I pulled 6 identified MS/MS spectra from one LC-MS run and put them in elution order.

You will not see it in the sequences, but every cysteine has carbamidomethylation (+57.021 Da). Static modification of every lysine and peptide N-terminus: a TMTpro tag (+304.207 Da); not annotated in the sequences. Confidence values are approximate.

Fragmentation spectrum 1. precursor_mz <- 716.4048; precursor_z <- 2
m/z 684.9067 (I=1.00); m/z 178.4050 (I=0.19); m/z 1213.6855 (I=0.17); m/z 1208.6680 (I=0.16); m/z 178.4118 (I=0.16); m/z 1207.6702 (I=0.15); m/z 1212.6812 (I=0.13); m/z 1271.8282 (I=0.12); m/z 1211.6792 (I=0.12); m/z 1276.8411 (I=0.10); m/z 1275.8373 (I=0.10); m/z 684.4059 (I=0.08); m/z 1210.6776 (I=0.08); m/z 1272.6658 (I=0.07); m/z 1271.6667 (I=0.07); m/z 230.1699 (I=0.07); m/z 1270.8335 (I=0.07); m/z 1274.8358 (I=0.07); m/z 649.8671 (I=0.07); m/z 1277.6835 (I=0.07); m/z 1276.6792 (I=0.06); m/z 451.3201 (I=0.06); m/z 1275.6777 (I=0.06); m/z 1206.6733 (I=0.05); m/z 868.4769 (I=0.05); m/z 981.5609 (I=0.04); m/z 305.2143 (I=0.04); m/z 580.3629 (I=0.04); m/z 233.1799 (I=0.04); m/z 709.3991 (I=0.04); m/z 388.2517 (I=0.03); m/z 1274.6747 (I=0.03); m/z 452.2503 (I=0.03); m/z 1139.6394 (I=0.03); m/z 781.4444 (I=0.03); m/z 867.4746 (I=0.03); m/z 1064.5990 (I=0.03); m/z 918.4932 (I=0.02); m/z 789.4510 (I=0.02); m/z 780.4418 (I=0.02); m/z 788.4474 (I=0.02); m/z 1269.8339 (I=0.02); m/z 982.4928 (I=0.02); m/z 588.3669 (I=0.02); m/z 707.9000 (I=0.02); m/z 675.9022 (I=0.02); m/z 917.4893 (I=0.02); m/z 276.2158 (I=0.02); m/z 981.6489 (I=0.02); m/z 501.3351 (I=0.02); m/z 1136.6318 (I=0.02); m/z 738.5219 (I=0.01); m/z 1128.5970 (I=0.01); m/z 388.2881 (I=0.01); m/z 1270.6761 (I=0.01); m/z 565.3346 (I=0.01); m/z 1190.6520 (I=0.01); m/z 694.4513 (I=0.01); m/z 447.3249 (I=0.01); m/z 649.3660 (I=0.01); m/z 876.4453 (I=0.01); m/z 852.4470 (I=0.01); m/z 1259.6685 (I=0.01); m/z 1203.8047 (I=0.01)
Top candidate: M[Oxidation]LSAEEK
Posterior probability: 90%
Lower-ranked matches: none
Modifications: oxidation on M1 | Formula: C49[13C]14H108N10[15N]4O20S | Residues whose order the peaks leave open: none
Labelled peaks: [(451.32, "y1+"), (580.36, "y2+"), (709.40, "y3+"), (780.44, "y4+"), (867.47, "y5+"), (452.25, "b1+"), (565.33, "b2+"), (852.45, "b5+"), (501.34, "b2-CH4SO+"), (588.37, "b3-CH4SO+"), (788.45, "b5-CH4SO+"), (917.49, "b6-CH4SO+"), (684.41, "precursor-CH4SO++"), (305.21, "cleaved tag")]

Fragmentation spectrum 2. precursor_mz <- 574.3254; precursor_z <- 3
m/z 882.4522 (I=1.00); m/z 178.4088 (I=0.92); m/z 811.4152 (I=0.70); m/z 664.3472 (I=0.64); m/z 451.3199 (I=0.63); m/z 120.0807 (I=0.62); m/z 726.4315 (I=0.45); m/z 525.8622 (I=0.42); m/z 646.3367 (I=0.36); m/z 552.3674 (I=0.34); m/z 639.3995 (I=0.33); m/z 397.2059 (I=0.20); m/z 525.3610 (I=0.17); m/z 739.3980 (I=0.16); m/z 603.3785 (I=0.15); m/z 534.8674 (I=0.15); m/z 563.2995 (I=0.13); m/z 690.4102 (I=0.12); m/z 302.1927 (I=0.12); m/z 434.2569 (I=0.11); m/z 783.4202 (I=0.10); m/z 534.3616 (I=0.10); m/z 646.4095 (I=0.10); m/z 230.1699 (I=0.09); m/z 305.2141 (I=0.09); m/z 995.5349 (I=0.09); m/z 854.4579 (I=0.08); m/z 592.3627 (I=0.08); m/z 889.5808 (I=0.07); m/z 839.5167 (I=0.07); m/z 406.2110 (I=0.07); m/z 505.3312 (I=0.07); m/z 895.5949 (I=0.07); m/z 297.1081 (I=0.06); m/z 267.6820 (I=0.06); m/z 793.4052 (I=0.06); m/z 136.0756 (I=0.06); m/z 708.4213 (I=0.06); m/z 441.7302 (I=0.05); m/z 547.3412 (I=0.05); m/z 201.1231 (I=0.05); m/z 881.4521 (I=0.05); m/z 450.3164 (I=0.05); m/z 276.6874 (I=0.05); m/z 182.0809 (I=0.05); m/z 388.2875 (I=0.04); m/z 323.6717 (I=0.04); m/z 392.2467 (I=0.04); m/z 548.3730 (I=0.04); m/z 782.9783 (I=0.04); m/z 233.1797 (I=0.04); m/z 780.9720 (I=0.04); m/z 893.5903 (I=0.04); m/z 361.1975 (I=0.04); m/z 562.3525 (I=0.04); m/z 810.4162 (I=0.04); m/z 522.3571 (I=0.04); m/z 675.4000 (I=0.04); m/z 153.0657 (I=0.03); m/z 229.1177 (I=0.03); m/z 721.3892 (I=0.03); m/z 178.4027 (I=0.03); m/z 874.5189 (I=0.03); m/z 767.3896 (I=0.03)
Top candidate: EETFALSSTK
Posterior probability: 99%
Lower-ranked matches: none
Modifications: only the fixed ones | Formula: C64[13C]14H127N13[15N]4O25 | Residues whose order the peaks leave open: none
Labelled peaks: [(451.32, "y1+"), (552.37, "y2+"), (276.69, "y2++"), (639.40, "y3+"), (726.43, "y4+"), (839.52, "y5+"), (434.26, "b1+"), (563.30, "b2+"), (664.35, "b3+"), (811.42, "b4+"), (882.45, "b5+"), (995.53, "b6+"), (534.36, "y2-H2O+"), (267.68, "y2-H2O++"), (708.42, "y4-H2O+"), (646.34, "b3-H2O+"), (793.41, "b4-H2O+"), (783.42, "a4+"), (854.46, "a5+"), (201.12, "int(LS)"), (120.08, "imm(F)"), (305.21, "cleaved tag")]

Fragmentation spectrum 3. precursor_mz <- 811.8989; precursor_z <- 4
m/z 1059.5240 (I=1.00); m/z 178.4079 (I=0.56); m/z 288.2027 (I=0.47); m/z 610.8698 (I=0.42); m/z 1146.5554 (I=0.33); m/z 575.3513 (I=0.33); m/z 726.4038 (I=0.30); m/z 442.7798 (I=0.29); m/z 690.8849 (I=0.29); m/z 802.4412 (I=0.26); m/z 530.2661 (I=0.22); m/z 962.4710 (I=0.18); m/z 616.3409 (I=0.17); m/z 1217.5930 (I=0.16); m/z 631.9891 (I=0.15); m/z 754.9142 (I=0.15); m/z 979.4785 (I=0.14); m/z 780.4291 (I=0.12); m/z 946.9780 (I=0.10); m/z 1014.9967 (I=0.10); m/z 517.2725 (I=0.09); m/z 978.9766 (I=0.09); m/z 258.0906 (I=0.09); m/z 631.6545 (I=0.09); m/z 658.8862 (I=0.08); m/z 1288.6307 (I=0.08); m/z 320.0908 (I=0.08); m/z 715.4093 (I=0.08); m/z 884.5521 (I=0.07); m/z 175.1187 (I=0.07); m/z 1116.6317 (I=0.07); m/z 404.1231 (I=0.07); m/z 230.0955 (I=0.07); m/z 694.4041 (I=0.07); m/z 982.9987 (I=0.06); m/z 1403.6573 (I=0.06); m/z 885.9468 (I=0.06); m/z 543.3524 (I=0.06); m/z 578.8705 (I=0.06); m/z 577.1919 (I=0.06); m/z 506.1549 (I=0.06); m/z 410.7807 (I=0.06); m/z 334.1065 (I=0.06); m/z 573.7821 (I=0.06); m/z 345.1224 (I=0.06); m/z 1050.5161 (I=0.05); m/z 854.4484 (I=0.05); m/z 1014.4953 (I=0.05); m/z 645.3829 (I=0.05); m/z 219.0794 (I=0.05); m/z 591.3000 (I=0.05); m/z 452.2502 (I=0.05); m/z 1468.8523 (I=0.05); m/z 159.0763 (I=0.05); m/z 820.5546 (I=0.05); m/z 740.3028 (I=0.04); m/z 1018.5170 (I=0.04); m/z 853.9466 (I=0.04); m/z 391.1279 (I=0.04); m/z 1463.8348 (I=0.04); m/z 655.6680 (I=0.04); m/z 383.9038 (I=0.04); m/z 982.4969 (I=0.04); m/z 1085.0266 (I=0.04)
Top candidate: M[Oxidation]KPPAACAGDM[Oxidation]ADAASPCSVVNDLR
Posterior probability: 99%
Lower-ranked matches: none
Modifications: oxidation on M1 and oxidation on M11 | Formula: C121[13C]14H224N34[15N]4O45S4 | Residues whose order the peaks leave open: P3-A5, D10-M11, N22-D23
Labelled peaks: [(175.12, "y1+"), (288.20, "y2+"), (517.27, "y4+"), (616.34, "y5+"), (715.41, "y6+"), (802.44, "y7+"), (962.47, "y8+"), (1059.52, "y9+"), (530.27, "y9++"), (1146.56, "y10+"), (573.78, "y10++"), (1217.59, "y11+"), (1288.63, "y12+"), (1403.66, "y13+"), (452.25, "b1+"), (884.55, "b2+"), (442.78, "b2++"), (575.35, "b5++"), (610.87, "b6++"), (690.88, "b7++"), (726.40, "b8++"), (754.91, "b9++"), (885.95, "b11++"), (978.98, "b13++"), (1014.50, "b14++"), (820.55, "b2-CH4SO+"), (1085.03, "b16-NH3++"), (159.08, "int(AS)"), (219.08, "int(M[Oxidation]A)"), (230.10, "int(PC-CO)"), (258.09, "int(PC)"), (320.09, "int(GDM[Oxidation])"), (334.11, "int(DM[Oxidation]A)"), (345.12, "int(SPC)"), (391.13, "int(AGDM[Oxidation])"), (404.12, "int(CAGD)"), (979.48, "b13++ 13C"), (1015.00, "b14++ 13C")]

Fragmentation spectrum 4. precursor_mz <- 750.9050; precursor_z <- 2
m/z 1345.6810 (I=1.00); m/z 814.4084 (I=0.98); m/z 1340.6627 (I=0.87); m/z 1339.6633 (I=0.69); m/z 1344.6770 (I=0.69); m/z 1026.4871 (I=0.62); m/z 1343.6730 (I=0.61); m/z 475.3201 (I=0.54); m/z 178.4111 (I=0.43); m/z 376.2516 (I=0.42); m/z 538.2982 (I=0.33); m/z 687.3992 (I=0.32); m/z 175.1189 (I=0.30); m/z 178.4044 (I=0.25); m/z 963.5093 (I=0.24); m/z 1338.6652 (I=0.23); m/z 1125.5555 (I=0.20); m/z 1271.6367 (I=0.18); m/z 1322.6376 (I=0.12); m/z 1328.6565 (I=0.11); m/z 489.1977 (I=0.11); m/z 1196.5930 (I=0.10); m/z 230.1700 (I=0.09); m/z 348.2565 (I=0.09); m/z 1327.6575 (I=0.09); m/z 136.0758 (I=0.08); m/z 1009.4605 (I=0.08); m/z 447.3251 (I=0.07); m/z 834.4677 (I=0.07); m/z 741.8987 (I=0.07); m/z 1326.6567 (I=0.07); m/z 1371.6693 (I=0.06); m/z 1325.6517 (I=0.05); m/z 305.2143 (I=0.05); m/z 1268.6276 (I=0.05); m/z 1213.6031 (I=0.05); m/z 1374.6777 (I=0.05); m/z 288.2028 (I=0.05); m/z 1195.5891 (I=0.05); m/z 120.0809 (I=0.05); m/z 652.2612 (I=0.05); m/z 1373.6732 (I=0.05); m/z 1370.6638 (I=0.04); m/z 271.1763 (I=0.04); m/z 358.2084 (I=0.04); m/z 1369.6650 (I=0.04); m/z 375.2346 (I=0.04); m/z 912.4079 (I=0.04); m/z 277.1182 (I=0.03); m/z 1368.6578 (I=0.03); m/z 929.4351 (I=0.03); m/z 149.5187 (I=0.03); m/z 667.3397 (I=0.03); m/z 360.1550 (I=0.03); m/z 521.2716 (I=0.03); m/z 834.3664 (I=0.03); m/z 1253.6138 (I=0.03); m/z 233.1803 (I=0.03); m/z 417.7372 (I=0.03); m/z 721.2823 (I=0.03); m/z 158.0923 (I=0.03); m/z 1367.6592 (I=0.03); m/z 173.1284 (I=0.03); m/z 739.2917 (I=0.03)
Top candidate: AVPDFEYSIR
Posterior probability: 99%
Lower-ranked matches: none
Modifications: only the fixed ones | Formula: C63[13C]7H106N14[15N]2O20 | Residues whose order the peaks leave open: none
Labelled peaks: [(175.12, "y1+"), (288.20, "y2+"), (375.23, "y3+"), (538.30, "y4+"), (667.34, "y5+"), (814.41, "y6+"), (929.44, "y7+"), (1026.49, "y8+"), (1125.56, "y9+"), (376.25, "b1+"), (475.32, "b2+"), (687.40, "b4+"), (834.47, "b5+"), (963.51, "b6+"), (1213.60, "b8+"), (158.09, "y1-NH3+"), (271.18, "y2-NH3+"), (358.21, "y3-NH3+"), (521.27, "y4-NH3+"), (912.41, "y7-NH3+"), (1009.46, "y8-NH3+"), (1195.59, "b8-H2O+"), (348.26, "a1+"), (447.33, "a2+"), (741.90, "precursor-H2O++"), (277.12, "int(FE)"), (360.16, "int(PDF)"), (489.20, "int(PDFE)"), (652.26, "int(PDFEY)"), (739.29, "int(PDFEYS)"), (120.08, "imm(F)"), (136.08, "imm(Y)"), (305.21, "cleaved tag")]

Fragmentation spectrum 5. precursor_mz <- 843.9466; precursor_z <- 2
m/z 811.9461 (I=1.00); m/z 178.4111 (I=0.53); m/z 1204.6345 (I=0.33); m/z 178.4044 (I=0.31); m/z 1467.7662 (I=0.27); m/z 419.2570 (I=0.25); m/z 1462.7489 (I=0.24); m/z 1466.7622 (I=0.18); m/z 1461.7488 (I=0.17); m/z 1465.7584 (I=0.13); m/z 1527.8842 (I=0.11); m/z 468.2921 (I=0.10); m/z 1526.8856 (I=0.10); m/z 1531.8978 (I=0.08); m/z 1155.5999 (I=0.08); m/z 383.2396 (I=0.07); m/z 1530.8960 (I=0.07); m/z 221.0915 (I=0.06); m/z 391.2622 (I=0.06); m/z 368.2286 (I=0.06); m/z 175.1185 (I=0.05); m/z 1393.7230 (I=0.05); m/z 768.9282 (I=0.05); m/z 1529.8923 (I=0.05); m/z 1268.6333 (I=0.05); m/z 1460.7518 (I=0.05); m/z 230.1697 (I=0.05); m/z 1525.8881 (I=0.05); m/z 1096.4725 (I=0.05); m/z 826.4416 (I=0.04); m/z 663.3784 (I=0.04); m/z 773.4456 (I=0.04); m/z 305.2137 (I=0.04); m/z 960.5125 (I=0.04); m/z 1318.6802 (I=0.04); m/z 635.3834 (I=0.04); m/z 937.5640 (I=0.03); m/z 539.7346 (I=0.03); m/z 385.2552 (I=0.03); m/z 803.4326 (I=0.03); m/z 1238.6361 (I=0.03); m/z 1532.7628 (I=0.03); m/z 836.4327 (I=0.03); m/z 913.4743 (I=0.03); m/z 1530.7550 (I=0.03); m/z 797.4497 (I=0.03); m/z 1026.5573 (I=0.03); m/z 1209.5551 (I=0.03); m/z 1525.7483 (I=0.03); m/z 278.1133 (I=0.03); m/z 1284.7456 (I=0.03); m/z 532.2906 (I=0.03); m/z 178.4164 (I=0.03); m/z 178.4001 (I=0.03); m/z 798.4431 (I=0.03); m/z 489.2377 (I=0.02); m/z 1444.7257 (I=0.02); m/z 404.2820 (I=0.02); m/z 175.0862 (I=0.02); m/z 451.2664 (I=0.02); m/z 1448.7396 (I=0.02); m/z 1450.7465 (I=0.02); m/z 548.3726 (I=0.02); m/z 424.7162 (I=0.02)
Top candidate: NPFYSLEM[Oxidation]PIR
Posterior probability: 90%
Lower-ranked matches: none
Modifications: oxidation on M8 | Formula: C71[13C]7H120N16[15N]2O21S | Residues whose order the peaks leave open: P2-F3, P9-I10
Labelled peaks: [(175.12, "y1+"), (385.26, "y3+"), (532.29, "y4+"), (1268.63, "y10+"), (419.26, "b1+"), (663.38, "b3+"), (826.44, "b4+"), (913.47, "b5+"), (1026.56, "b6+"), (1155.60, "b7+"), (368.23, "y3-NH3+"), (468.29, "y4-CH4SO+"), (797.45, "y7-CH4SO+"), (960.51, "y8-CH4SO+"), (1204.63, "y10-CH4SO+"), (1238.64, "b8-CH4SO+"), (391.26, "a1+"), (635.38, "a3+"), (798.44, "a4+"), (811.95, "precursor-CH4SO++"), (305.21, "cleaved tag")]

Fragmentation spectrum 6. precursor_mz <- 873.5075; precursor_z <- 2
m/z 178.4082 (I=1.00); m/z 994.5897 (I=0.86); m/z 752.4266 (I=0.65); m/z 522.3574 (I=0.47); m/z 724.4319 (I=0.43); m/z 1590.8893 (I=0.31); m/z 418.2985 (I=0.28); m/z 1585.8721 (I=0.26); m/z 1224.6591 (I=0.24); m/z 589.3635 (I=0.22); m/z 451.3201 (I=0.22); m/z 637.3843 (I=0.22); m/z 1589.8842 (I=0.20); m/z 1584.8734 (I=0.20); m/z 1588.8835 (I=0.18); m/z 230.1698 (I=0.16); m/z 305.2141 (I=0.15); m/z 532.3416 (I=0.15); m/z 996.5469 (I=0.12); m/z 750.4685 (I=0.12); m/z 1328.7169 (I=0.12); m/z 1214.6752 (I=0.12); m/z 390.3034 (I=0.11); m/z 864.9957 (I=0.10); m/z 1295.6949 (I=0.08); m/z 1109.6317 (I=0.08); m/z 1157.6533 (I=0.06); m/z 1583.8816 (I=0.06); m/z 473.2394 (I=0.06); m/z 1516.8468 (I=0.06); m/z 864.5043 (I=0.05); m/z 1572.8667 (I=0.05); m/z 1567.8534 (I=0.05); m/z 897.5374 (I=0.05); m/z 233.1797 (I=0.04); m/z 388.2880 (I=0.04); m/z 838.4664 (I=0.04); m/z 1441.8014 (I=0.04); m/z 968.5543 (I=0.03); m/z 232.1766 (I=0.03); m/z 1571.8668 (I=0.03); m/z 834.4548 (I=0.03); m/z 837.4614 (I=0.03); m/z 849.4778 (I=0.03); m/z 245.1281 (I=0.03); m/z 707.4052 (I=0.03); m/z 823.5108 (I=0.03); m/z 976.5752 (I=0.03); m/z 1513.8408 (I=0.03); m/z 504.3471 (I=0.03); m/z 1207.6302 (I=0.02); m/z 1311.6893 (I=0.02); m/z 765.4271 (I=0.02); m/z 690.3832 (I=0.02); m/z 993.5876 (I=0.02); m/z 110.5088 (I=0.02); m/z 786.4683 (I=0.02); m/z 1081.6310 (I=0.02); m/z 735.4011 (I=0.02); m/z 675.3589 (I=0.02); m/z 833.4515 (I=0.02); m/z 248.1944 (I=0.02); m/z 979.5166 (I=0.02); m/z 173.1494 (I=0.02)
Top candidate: LNGYPFLDAK
Posterior probability: 99%
Lower-ranked matches: none
Modifications: only the fixed ones | Formula: C70[13C]14H130N14[15N]4O21 | Residues whose order the peaks leave open: none
Labelled peaks: [(451.32, "y1+"), (522.36, "y2+"), (637.38, "y3+"), (750.47, "y4+"), (897.54, "y5+"), (994.59, "y6+"), (1157.65, "y7+"), (1214.68, "y8+"), (1328.72, "y9+"), (418.30, "b1+"), (532.34, "b2+"), (589.36, "b3+"), (752.43, "b4+"), (849.48, "b5+"), (996.55, "b6+"), (1109.63, "b7+"), (1224.66, "b8+"), (1295.69, "b9+"), (976.58, "y6-H2O+"), (1311.69, "y9-NH3+"), (735.40, "b4-NH3+"), (979.52, "b6-NH3+"), (1207.63, "b8-NH3+"), (390.30, "a1+"), (504.35, "a2+"), (724.43, "a4+"), (968.55, "a6+"), (1081.63, "a7+"), (864.50, "precursor-H2O++"), (865.00, "precursor-NH3++"), (245.13, "int(PF)"), (473.24, "int(PFLD)"), (305.21, "cleaved tag")]

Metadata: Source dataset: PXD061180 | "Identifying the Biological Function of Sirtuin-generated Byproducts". The sample originates from Homo sapiens. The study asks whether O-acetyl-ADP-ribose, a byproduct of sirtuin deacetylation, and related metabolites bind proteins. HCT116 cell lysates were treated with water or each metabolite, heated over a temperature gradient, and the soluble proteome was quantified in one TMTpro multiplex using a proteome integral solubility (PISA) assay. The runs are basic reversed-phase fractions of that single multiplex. Proteins were proteolysed with trypsin. Fragmentation by HCD; spectra measured on Orbitrap Fusion Lumos.